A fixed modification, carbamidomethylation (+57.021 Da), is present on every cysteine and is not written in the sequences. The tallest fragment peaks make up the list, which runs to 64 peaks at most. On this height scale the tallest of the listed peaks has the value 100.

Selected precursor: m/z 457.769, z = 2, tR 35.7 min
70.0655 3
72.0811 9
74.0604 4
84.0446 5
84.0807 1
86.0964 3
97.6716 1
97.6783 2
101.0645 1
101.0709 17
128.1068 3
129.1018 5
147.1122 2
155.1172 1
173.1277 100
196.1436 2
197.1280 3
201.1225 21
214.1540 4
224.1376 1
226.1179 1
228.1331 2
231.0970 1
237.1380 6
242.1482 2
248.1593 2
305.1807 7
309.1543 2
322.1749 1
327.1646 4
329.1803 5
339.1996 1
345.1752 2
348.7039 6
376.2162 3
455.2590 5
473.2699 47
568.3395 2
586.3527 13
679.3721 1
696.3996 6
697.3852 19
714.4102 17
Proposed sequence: TVQLPAGTK [almost certain]
Mods: none; Chemical formula: C40H71N11O13; Theoretical neutral mass: 913.5233 Da; Stretches of unproven order: T1-V2
Fragment matches: immonium P = 70.0655 | immonium V = 72.0811 | a1 = 74.0604 | immonium Q-NH3 = 84.0446 | immonium K-NH3 = 84.0807 | immonium L/I = 86.0964 | immonium Q = 101.0709 | y1-H2O = 129.1018 | y1 = 147.1122 | a2 = 173.1277 | b2 = 201.1225 | int. QL-CO = 214.1540 | int. PAG = 226.1179 | y5-H2O++ = 228.1331 | y5++ = 237.1380 | int. QL = 242.1482 | y2 = 248.1593 | y3 = 305.1807 | int. PAGT = 327.1646 | b3 = 329.1803 | int. QLP = 339.1996 | y7-H2O++ = 348.7039 | y4 = 376.2162 | y5-H2O = 455.2590 | y5 = 473.2699 | y6-H2O = 568.3395 | y6 = 586.3527 | y7-H2O = 696.3996 | y7-NH3 = 697.3852 | y7 = 714.4102

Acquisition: Cleaved with trypsin. Acquisition details: instrument Q Exactive Plus, fragmentation HCD.